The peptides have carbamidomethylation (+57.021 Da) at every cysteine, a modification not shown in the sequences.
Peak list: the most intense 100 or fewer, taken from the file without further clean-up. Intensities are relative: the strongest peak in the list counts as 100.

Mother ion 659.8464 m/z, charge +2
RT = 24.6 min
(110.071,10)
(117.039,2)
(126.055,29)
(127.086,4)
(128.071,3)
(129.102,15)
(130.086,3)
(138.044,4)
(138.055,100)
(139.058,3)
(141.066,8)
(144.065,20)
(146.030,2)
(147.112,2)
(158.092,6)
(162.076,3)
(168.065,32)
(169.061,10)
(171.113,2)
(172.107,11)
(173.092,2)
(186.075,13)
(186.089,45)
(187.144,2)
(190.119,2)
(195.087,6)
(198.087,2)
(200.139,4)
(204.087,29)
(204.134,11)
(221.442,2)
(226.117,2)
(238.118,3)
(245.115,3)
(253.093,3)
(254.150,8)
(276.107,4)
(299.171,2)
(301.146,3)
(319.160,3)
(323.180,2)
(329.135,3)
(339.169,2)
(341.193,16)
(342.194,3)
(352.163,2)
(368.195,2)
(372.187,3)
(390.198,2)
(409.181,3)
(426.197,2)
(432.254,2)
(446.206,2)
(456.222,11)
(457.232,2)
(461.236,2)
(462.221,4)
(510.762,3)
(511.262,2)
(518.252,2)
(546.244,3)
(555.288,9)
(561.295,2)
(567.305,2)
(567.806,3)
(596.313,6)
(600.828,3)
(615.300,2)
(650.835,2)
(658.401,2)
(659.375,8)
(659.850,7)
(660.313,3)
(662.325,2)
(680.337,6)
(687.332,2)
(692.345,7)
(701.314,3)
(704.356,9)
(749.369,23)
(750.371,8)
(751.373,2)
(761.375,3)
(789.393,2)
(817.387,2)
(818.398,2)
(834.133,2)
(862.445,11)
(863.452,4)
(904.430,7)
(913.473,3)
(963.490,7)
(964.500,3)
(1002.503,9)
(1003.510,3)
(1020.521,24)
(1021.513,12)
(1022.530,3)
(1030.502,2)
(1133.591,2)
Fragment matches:
b2 186.089
y10 1020.521
y7 749.369
y3 341.193
y1-H2O 129.102
y2 204.134
y4 456.222
y8 862.445
b2-NH3 169.061
immonium H 110.071
y10-H2O 1002.503
y5 555.288
y7 iso1 750.371
y9 963.490
y6 692.345
parent^2 659.850
a2 158.092
y8 iso1 863.452
y9 iso1 964.500
y10-H2O iso1 1003.510
y10^2 510.762
int GHVD 409.181
y3 iso1 342.194
y1-NH3 130.086
y1 147.112
b3 299.171
y11 1133.591
y11^2 567.305
y3-H2O 323.180
int HVD 352.163
y7 iso2 751.373
y10^2 iso1 511.262
parent-H2O^2 650.835
b4-NH3 339.169
Best candidate: ANIGTIGHVDHGK
Estimated confidence: 99%
Mods: none | Formula: C56H91N19O18 | Monoisotopic mass: 1317.6789 Da | Precursor mass error: -0.5 ppm | Matched intensity: 39% | Backbone bonds with an ion: 11 of 12 | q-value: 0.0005 | Protein: Elongation factor Tu (tuf, P33166) | Species: Bacillus subtilis | Precursor neutral mass: 1317.678 Da | Termini: one end was not made by the enzyme | Stretches of unproven order: A1-N2

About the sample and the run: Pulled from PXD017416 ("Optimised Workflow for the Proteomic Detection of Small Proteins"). Taxon: Bacillus subtilis subsp. subtilis str. 168. The sample: strain: 168 trp+; material: cells (intracellular proteins); extract: Lys-C digest; method: Q Exactive, HCD. MS/MS fragmentation: HCD.